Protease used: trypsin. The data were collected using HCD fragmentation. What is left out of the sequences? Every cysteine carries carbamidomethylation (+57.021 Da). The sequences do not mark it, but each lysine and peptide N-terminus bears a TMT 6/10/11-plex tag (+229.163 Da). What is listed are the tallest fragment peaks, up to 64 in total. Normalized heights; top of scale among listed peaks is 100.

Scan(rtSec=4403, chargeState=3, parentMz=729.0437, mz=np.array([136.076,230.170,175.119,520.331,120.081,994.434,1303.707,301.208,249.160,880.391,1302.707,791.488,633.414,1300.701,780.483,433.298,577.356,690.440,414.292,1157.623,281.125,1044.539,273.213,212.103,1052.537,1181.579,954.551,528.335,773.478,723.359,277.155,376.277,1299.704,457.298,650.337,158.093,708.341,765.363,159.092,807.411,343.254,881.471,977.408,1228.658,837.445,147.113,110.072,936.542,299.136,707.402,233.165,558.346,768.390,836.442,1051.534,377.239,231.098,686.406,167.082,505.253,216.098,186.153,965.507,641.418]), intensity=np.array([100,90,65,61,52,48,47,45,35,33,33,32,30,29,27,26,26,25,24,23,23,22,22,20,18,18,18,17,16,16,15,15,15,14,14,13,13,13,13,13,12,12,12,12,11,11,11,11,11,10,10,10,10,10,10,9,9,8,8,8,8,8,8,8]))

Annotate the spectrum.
{"y1": 376.277, "y2": 433.298, "y3": 520.331, "y4": 633.414, "y5": 780.483, "b1": 377.239, "b4": 650.337, "b5": 765.363, "b6": 880.391, "b7": 994.434, "b7-NH3": 977.408, "internal-PNS-H2O": 281.125, "internal-PNS": 299.136, "Imm-F": 120.081, "tag ion": 230.170}

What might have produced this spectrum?
FSADDDNPNSIFISGK, probability 0.99

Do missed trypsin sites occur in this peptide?
No.